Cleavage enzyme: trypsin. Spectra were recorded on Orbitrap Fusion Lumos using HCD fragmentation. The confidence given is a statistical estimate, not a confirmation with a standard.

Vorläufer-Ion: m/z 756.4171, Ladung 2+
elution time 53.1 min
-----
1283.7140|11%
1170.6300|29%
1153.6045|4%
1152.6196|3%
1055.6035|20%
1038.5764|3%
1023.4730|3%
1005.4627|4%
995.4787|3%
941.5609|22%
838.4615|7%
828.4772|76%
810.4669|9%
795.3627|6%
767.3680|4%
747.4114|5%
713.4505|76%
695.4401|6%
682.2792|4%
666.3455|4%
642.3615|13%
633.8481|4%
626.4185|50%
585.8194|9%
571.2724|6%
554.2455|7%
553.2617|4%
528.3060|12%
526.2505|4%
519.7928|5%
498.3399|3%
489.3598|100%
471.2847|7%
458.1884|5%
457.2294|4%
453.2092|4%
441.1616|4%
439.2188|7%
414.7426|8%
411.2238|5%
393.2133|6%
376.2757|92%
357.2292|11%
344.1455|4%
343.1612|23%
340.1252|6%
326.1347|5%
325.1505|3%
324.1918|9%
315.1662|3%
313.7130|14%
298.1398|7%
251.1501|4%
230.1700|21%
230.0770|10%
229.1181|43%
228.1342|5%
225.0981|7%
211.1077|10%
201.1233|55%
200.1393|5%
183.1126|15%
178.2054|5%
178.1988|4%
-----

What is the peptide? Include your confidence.
EVLDNLDSHLK[+229.1629]
Confidence in the match: 0.99

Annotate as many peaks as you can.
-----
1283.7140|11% y9+
1170.6300|29% y8+
1153.6045|4% y8-NH3+
1152.6196|3% y8-H2O+
1055.6035|20% y7+
1038.5764|3% y7-NH3+
1023.4730|3% b9+
1005.4627|4% b9-H2O+
995.4787|3% a9+
941.5609|22% y6+
838.4615|7% ?
828.4772|76% y5+
810.4669|9% y5-H2O+
795.3627|6% ?
767.3680|4% ?
747.4114|5% prec-H2O++
713.4505|76% y4+
695.4401|6% y4-H2O+
682.2792|4% ?
666.3455|4% b6-H2O+
642.3615|13% y9++
633.8481|4% y9-NH3++
626.4185|50% y3+
585.8194|9% y8++
571.2724|6% b5+
554.2455|7% b5-NH3+
553.2617|4% b5-H2O+
528.3060|12% y7++
526.2505|4% ?
519.7928|5% y7-NH3++
498.3399|3% ?
489.3598|100% y2+
471.2847|7% y6++
458.1884|5% internal DNLD
457.2294|4% b4+
453.2092|4% internal LDSH
441.1616|4% ?
439.2188|7% b4-H2O+
414.7426|8% y5++
411.2238|5% ?
393.2133|6% ?
376.2757|92% y1+
357.2292|11% ?
344.1455|4% ?
343.1612|23% internal LDN
340.1252|6% internal DSH
326.1347|5% ?
325.1505|3% ?
324.1918|9% b3-H2O+
315.1662|3% ?
313.7130|14% ?
298.1398|7% ?
251.1501|4% internal HL
230.1700|21% tag ion
230.0770|10% internal DN
229.1181|43% b2+
228.1342|5% internal NL
225.0981|7% internal SH
211.1077|10% b2-H2O+
201.1233|55% a2+
200.1393|5% internal NL-CO
183.1126|15% ?
178.2054|5% ?
178.1988|4% ?
-----

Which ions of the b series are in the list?
b2, b4, b5 and b9.

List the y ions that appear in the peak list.
y1, y2, y3, y4, y5, y6, y7, y8 and y9.

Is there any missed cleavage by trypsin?
No.

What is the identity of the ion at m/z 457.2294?
The ion b4+ accounts for m/z 457.2294: the first 4 residues (EVLD), charge 1+.